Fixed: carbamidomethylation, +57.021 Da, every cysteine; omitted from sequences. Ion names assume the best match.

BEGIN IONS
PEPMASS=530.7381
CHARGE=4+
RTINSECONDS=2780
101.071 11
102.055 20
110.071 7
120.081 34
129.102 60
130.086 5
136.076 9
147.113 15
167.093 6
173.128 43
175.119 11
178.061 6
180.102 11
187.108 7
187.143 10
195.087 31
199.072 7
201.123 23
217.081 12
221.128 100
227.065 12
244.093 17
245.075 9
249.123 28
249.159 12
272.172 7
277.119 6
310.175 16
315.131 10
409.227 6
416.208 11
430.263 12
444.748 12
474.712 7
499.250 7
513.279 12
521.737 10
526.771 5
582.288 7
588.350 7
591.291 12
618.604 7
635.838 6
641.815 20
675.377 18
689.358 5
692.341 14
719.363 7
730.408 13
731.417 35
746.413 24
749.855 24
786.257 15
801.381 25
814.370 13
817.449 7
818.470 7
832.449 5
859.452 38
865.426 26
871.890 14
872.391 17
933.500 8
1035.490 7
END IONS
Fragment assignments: 102.055 imm E | 120.081 imm F | 129.102 y1-H2O+ | 130.086 y1-NH3+ | 136.076 imm Y | 147.113 y1+ | 221.128 a2+ | 249.123 b2+ | 310.175 y2+ | 526.771 y8++ | 582.288 y9-H2O++ | 591.291 y9++ | 641.815 y10++ | 692.341 y11++ | 749.855 y12++ | 814.370 y13++ | 871.890 y14++ | 872.391 y14++ isotope
Top candidate: TFEDEDTTEEKAREEYK
P(correct): 0.99
Other possibilities: -
Formula: C89H134N22O38
Precursor error: +0.2 ppm
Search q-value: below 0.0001
Observed mass: 2118.923 Da
Residues whose order the peaks leave open: T1-F2, E10-E15

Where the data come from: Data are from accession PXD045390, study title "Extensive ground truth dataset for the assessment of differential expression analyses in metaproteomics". Digestion protease: trypsin. For these measurements the instrument was Orbitrap Exploris 480 and fragmentation was done by HCD.